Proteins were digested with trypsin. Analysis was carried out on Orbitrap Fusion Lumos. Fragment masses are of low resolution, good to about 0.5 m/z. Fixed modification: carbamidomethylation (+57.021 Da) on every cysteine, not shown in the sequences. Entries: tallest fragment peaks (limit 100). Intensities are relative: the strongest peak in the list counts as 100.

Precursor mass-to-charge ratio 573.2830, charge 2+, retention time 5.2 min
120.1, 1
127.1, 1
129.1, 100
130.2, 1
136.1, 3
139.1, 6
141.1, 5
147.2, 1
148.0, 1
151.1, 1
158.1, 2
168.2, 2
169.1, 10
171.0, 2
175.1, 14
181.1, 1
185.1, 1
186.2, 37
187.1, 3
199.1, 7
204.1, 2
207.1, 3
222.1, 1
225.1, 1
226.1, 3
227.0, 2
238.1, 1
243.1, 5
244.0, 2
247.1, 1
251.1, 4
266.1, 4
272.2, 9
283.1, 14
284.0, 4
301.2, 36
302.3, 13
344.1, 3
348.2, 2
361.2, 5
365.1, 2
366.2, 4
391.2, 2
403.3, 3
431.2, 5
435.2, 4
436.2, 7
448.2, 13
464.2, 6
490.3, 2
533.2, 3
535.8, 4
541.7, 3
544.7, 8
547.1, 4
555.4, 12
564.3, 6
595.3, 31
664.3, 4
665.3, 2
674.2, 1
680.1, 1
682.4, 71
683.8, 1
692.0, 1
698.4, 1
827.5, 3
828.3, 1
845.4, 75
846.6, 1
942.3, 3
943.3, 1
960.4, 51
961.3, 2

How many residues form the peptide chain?
Its length is 10 residues.

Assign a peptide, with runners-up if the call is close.
GKDYSFSSVR
Estimated confidence: 0.99

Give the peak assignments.
136.1,Y immonium
168.2,b(2)-H2O
169.1,b(2)-NH3
175.1,y(1)
186.2,b(2)
283.1,b(3)-H2O
301.2,b(3)
344.1,y(3)-NH3
361.2,y(3)
431.2,y(4)-NH3
436.2,a(4)
448.2,y(4)
464.2,b(4)
533.2,b(5)-H2O
544.7,y(9)²⁺
564.3,prec-H2O²⁺
595.3,y(5)
664.3,y(6)-H2O
682.4,y(6)
827.5,y(7)-H2O
845.4,y(7)
846.6,y(7) M+1
942.3,y(8)-H2O
943.3,y(8)-H2O M+1
960.4,y(8)
961.3,y(8) M+1

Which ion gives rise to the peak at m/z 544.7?
The ion at m/z 544.7 is y(9)²⁺, corresponding to the last 9 residues (KDYSFSSVR), charge 2+.